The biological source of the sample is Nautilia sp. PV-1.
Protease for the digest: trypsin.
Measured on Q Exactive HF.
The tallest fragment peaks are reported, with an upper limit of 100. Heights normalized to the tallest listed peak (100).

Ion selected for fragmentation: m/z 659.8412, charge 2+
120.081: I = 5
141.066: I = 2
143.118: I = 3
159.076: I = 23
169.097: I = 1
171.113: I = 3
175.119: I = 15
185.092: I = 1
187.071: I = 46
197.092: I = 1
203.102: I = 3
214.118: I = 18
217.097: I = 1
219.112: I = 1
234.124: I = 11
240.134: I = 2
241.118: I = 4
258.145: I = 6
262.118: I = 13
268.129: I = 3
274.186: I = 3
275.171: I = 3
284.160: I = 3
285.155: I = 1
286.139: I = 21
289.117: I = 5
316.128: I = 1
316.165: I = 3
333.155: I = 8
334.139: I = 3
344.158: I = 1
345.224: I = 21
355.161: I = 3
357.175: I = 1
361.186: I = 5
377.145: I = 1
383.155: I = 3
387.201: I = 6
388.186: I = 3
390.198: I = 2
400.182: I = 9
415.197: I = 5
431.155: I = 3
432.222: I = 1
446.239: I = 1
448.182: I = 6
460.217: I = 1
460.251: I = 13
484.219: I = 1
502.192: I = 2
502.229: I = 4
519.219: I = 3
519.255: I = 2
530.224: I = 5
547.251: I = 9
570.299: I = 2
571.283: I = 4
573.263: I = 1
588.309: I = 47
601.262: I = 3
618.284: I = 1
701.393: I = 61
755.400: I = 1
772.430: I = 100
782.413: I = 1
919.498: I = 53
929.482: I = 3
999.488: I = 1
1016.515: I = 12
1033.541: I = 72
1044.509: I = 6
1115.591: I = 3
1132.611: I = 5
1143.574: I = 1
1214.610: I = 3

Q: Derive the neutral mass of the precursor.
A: A neutral mass of 1317.668 Da follows from (m/z − 1.00728) × 2.

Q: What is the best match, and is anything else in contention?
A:
#1 DAVNFAIQDAVR	99%

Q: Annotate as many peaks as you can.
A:
imm(F) 120.081
int AV-CO 143.118
a_2 159.076
int AV 171.113
y_1 175.119
b_2 187.071
int VN 214.118
int FA 219.112
int NF-CO 234.124
a_3 258.145
int NF 262.118
b_3-H2O 268.129
y_2 274.186
int AVN 285.155
b_3 286.139
int NFA 333.155
y_3 345.224
int IQD 357.175
int VNF 361.186
b_4-NH3 383.155
b_4 400.182
int AVNF 432.222
int NFAI 446.239
y_4 460.251
a_5 519.255
b_5-NH3 530.224
b_5 547.251
y_5-H2O 570.299
y_5-NH3 571.283
y_5 588.309
b_6-NH3 601.262
b_6 618.284
y_6 701.393
y_7-NH3 755.400
y_7 772.430
y_8 919.498
y_9-NH3 1016.515
y_9 1033.541
y_10-NH3 1115.591
y_10 1132.611

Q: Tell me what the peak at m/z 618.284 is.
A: The signal at m/z 618.284 is annotated b_6: the first 6 residues (DAVNFA), charge 1+.

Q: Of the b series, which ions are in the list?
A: b2, b3, b4, b5 and b6.

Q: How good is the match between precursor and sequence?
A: Taking 659.8411 as the calculated m/z, the error equals +0.1 ppm.